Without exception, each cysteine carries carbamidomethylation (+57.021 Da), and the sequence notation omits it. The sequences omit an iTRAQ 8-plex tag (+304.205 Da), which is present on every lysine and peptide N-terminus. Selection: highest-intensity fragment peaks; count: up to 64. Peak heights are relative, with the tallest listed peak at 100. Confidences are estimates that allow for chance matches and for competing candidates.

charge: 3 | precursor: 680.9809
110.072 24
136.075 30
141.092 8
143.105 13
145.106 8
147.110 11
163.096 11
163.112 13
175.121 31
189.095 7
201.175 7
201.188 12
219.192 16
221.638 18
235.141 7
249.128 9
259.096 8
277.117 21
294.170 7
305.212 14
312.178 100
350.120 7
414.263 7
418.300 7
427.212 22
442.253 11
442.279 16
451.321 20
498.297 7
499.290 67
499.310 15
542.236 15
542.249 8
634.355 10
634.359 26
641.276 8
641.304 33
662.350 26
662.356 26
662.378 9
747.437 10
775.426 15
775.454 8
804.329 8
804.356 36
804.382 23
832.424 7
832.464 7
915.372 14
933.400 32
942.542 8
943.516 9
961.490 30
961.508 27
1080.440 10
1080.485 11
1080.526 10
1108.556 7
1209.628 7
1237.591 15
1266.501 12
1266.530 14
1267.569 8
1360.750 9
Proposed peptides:
1. HGYIGEFEYVDDHR - 99%
Molecular formula: C85[13C]7H129N24[15N]O28; Measured neutral mass: 2039.921 Da; Residues whose order the peaks leave open: none
Peak assignments:
110.072 24 [immonium H]
136.075 30 [immonium Y]
141.092 8 [unassigned]
143.105 13 [unassigned]
145.106 8 [unassigned]
147.110 11 [unassigned]
163.096 11 [unassigned]
163.112 13 [unassigned]
175.121 31 [y1]
189.095 7 [unassigned]
201.175 7 [unassigned]
201.188 12 [unassigned]
219.192 16 [unassigned]
221.638 18 [b1²⁺]
235.141 7 [unassigned]
249.128 9 [unassigned]
259.096 8 [unassigned]
277.117 21 [internal EF]
294.170 7 [y2-H2O]
305.212 14 [intact tag]
312.178 100 [y2]
350.120 7 [unassigned]
414.263 7 [unassigned]
418.300 7 [unassigned]
427.212 22 [y3]
442.253 11 [unassigned]
442.279 16 [b1]
451.321 20 [unassigned]
498.297 7 [unassigned]
499.290 67 [b2]
499.310 15 [unassigned]
542.236 15 [y4]
542.249 8 [unassigned]
634.355 10 [unassigned]
634.359 26 [a3]
641.276 8 [unassigned]
641.304 33 [y5]
662.350 26 [unassigned]
662.356 26 [b3]
662.378 9 [unassigned]
747.437 10 [unassigned]
775.426 15 [unassigned]
775.454 8 [b4]
804.329 8 [unassigned]
804.356 36 [y6]
804.382 23 [unassigned]
832.424 7 [unassigned]
832.464 7 [b5]
915.372 14 [unassigned]
933.400 32 [y7]
942.542 8 [unassigned]
943.516 9 [unassigned]
961.490 30 [unassigned]
961.508 27 [b6]
1080.440 10 [unassigned]
1080.485 11 [y8]
1080.526 10 [unassigned]
1108.556 7 [b7]
1209.628 7 [a8]
1237.591 15 [b8]
1266.501 12 [unassigned]
1266.530 14 [y10]
1267.569 8 [unassigned]
1360.750 9 [unassigned]

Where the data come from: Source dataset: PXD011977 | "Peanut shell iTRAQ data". Sample organism: Arachis hypogaea. Conditions of this sample: run type: fraction series; material: shell; extract: high-pH reversed-phase peptide fraction; itraq channels: mixed treatment conditions. Proteolysis: trypsin. MS used: TripleTOF 5600.